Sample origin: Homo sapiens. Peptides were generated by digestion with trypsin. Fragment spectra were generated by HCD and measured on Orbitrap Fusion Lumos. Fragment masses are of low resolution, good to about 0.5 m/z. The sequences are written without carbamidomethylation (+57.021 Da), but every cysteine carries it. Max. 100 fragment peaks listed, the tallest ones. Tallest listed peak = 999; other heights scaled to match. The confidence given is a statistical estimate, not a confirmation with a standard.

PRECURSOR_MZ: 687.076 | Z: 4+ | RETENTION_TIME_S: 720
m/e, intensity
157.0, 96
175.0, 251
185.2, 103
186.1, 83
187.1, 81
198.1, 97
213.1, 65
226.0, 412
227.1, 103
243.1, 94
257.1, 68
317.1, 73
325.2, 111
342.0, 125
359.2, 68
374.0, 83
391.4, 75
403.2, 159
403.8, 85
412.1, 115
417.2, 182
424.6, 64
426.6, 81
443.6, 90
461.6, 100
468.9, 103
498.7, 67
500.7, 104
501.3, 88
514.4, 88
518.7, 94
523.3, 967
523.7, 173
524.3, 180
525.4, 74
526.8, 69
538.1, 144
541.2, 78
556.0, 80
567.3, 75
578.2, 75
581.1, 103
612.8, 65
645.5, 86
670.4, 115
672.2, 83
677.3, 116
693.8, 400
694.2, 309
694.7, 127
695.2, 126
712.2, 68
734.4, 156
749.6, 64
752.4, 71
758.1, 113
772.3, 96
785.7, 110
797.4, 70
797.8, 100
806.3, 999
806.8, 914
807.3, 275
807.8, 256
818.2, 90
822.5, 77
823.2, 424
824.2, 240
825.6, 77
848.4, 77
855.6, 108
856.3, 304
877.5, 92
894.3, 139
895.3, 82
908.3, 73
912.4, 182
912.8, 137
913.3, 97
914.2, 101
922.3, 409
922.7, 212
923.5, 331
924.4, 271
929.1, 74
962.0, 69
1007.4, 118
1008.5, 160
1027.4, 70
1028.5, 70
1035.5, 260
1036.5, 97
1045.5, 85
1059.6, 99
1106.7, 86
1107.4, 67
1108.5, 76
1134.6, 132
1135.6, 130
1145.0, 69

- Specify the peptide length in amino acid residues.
  Peptide length = 25 residues.

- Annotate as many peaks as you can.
  y1-H2O (157.0), y1 (175.0), b2-H2O (226.0), y7(2+) (417.2), b9(2+) (461.6), y9(2+) (523.3), y14(3+) (538.1), b5 (578.2), y6 (677.3), y12(2+) (693.8), y13(2+) (758.1), y14-H2O(2+) (797.4), y14(2+) (806.3), b8 (823.2), b8 13C (824.2), y15(2+) (856.3), y16(2+) (912.4), b9 (922.3), y17(2+) (962.0), y9-H2O (1027.4), b10 (1035.5), b10 13C (1036.5), y9 (1045.5), b11 (1134.6)

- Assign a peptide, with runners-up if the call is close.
  RSCSSSSAVIVPQPEDPDRANTSER - 99%

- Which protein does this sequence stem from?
  E3 ubiquitin-protein ligase TRIP12 (TRIP12, Q14669), residues 33 to 57.

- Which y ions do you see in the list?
  y1, y6, y7, y9, y12, y13, y14, y15, y16 and y17.